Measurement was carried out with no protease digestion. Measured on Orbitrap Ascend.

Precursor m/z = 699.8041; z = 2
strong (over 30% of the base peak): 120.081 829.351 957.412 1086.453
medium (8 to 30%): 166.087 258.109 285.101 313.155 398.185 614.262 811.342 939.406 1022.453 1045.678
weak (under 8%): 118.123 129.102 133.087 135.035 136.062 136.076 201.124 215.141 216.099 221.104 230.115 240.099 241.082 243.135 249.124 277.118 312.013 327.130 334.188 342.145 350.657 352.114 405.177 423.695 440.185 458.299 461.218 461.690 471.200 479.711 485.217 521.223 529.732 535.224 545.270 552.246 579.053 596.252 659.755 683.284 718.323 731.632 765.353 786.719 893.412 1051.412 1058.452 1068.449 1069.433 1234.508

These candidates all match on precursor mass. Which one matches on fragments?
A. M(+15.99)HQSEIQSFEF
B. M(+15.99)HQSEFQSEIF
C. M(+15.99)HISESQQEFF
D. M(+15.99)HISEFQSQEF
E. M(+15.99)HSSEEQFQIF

Candidate C, M(+15.99)HISESQQEFF.

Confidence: very high
Peak identities:
- 120.08: imm(F)
- 166.09: y1
- 201.12: internal-IS
- 216.10: internal-SQ
- 221.10: b2-CH4SO
- 230.12: internal-QE-CO
- 240.10: internal-QE-H2O
- 249.12: internal-EF-CO
- 258.11: internal-QE
- 277.12: internal-EF
- 285.10: b2
- 313.16: y2
- 334.19: b3-CH4SO
- 342.15: b6-H2O++
- 398.19: b3
- 405.18: internal-QEF
- 485.22: b4
- 552.25: y4-H2O
- 596.25: b5-H2O
- 614.26: b5
- 683.28: b6-H2O
- 765.35: b7-CH4SO
- 811.34: b7-H2O
- 829.35: b7
- 893.41: b8-CH4SO
- 939.41: b8-H2O
- 957.41: b8
- 1022.45: b9-CH4SO
- 1058.45: a9
- 1068.45: b9-H2O
- 1069.43: b9-NH3
- 1086.45: b9